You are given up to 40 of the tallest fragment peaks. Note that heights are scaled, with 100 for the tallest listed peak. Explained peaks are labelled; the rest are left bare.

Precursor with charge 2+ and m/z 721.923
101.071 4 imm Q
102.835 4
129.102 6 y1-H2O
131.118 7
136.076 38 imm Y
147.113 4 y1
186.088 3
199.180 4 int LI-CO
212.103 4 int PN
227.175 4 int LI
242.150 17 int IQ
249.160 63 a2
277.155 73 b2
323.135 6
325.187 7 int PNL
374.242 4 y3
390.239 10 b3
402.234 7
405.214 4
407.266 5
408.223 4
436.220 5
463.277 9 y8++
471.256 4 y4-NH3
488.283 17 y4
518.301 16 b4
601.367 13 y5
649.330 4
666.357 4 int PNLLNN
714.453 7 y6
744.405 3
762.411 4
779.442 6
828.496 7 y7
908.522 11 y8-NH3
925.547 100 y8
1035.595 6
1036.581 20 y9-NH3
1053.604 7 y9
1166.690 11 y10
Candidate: YLIQPNLLNNLK
Probability correct: 99%
Modified residues: none; Molecular formula: C67H111N17O18; Backbone bonds with an ion: 9 of 11; Protein match: Uncharacterized protein (PBR_2486, D8DZC6); Order not fixed by the main ion series: Y1-L2, N10-L11

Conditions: The sample originates from Segatella baroniae B14. Sample details: strain: B14; material: cells; medium: M2-B. The enzyme used for digestion was trypsin. Tandem mass spectra were obtained on Q Exactive HF by means of HCD fragmentation.